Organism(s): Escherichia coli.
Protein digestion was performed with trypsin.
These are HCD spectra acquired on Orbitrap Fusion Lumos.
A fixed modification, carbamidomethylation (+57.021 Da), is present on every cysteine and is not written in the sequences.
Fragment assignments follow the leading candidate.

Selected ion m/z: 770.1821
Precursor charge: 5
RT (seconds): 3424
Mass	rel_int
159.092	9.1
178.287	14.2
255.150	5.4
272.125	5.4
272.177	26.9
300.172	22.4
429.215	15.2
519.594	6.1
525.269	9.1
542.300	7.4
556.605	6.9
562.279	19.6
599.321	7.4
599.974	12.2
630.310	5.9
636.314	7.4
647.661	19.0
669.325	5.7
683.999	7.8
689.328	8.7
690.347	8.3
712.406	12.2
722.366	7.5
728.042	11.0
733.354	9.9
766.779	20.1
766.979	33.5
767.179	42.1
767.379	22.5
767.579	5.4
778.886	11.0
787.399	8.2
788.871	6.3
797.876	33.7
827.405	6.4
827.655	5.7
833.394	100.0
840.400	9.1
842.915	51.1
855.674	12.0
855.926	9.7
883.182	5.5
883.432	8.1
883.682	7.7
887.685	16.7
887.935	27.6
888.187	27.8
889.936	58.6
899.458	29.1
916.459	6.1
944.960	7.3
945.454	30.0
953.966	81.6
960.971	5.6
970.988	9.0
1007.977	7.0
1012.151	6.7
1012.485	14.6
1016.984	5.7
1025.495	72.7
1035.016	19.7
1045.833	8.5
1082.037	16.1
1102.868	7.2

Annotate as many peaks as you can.
689.328 y5
669.325 y10^2
733.354 y11^2 +Q
797.876 y12^2 +E
833.394 y13^2 +A
889.936 y14^2 +L
953.966 y15^2 +Q
636.314 y15^3
1025.495 y16^2 +E[+14.0157]
683.999 y16^3
1082.037 y17^2 +L
1012.151 y24^3
1045.833 y25^3 +T
300.172 b2 +WL
429.215 b3 +E
542.300 b4 +L
599.321 b5 +G
712.406 b6 +L
778.886 b13^2
842.915 b14^2 +Q
899.458 b15^2 +L
970.988 b16^2 +E[+14.0157]
1035.016 b17^2 +Q
788.871 y12-H2O^2
944.960 y15-H2O^2
945.454 y15-NH3^2
1016.984 y16-NH3^2
272.177 a2
766.779 precursor-NH3^5
272.125 internal E[+14.0157]Q
159.092 imm(W)
766.979 precursor-NH3^5 isotope
767.179 precursor-NH3^5 2nd isotope
767.379 precursor-NH3^5 3rd isotope
1012.485 y24^3 isotope

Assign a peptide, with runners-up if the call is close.
WLELGLTDEEKQNQLE[+14.0157]QLAEQYDELKHEFEK - fairly high

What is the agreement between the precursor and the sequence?
The m/z calculates to 770.1800, so the error is +2.7 ppm.

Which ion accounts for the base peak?
Assignment for m/z 833.394: y13^2, i.e. the last 13 residues (AEQYDELKHEFEK), charge 2+.

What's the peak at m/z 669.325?
The peak at m/z 669.325 belongs to y10^2, i.e. the last 10 residues (YDELKHEFEK), charge 2+.

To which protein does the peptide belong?
DNA-directed RNA polymerase subunit beta (rpoB, P0A8V4), residues 997 to 1027.